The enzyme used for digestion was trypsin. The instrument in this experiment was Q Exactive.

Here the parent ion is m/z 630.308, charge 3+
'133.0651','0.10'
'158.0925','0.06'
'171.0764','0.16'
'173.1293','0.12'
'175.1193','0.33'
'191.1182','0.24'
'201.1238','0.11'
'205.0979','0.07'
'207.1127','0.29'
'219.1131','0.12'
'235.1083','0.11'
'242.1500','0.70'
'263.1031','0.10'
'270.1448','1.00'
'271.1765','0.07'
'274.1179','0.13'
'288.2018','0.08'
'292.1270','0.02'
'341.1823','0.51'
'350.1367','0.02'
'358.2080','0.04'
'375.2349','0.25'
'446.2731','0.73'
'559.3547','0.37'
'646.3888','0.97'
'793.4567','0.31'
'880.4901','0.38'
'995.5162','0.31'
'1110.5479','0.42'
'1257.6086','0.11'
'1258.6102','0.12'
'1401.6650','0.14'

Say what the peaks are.
175.1193 is y1 +R; 288.2018 is y2 +L; 375.2349 is y3 +S; 446.2731 is y4 +A; 559.3547 is y5 +L; 646.3888 is y6 +S; 793.4567 is y7 +F; 880.4901 is y8 +S; 995.5162 is y9 +D; 1110.5479 is y10 +D; 1257.6086 is y11 +F; 1401.6650 is y13 +GS; 171.0764 is b2 +[Acetyl]-AG; 270.1448 is b3 +V; 341.1823 is b4 +A; 158.0925 is y1-NH3; 271.1765 is y2-NH3; 358.2080 is y3-NH3; 242.1500 is a3; 173.1293 is internal SL-CO; 191.1182 is internal AF-CO; 201.1238 is internal SL; 205.0979 is internal FG; 207.1127 is internal SF-CO; 219.1131 is internal AF; 235.1083 is internal SF; 263.1031 is internal FD; 274.1179 is internal FGS-H2O; 292.1270 is internal FGS; 350.1367 is internal SFD; 1258.6102 is y11 13C

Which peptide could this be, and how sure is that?
[Acetyl]-AGVAFGSFDDSFSLASLR 99%

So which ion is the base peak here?
m/z 270.1448 = b3; the first 3 residues (AGV), charge 1+.

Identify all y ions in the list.
y1, y2, y3, y4, y5, y6, y7, y8, y9, y10, y11 and y13.

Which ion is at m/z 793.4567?
That's y7 at m/z 793.4567, in other words the last 7 residues (FSLASLR), charge 1+.

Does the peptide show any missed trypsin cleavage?
It has none.